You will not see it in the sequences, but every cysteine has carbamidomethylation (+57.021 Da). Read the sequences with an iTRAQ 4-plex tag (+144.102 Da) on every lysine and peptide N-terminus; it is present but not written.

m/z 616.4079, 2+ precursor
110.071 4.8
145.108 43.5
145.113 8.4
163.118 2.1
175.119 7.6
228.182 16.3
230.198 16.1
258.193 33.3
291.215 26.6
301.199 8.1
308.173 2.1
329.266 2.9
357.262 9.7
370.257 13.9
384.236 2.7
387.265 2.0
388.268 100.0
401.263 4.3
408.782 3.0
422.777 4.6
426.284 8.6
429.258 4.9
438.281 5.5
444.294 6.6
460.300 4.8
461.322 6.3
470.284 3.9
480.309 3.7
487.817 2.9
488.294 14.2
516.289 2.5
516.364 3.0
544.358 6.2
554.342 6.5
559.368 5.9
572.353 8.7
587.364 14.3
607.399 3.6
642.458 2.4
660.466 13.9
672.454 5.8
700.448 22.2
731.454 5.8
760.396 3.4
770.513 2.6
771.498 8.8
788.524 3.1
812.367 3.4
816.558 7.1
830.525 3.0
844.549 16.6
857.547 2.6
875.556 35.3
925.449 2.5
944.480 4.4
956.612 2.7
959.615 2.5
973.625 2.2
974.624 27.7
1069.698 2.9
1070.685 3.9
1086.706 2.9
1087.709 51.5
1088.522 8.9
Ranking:
1. LVSQKPK - almost certain
Modified residues: only the fixed ones
Mass error: -1.0 ppm
Intensity explained: 68%
Bond coverage: 6 of 6
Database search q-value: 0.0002
Source protein: Glucosidase 2 subunit beta (Prkcsh, O08795)
Protein positions: 425-431
Observed mass: 1230.801 Da
Fragment ions:
tag ion 145.108
a_1+ 230.198
b_1+ 258.193
y_1+ 291.215
a_2+ 329.266
b_2+ 357.262
y_2-H2O+ 370.257
y_2+ 388.268
QK internal 401.263
b_5++ 422.777
b_3-H2O+ 426.284
y_5++ 438.281
b_3+ 444.294
SQK-H2O internal 470.284
y_6++ 487.817
SQK internal 488.294
a_4+ 544.358
b_4-H2O+ 554.342
b_4+ 572.353
VSQK internal 587.364
p-H2O++ 607.399
y_3-H2O+ 642.458
y_3+ 660.466
y_4-H2O+ 770.513
y_4-NH3+ 771.498
y_4+ 788.524
a_5+ 816.558
b_5+ 844.549
y_5-H2O+ 857.547
y_5+ 875.556
y_6-H2O+ 956.612
y_6+ 974.624

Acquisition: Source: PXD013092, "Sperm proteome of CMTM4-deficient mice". The sample comes from Mus musculus. Sample details: material: sperm; itraq mix: Cmtm4 knockout and wild type. Proteins were subjected to digestion with trypsin. Measured on Q Exactive.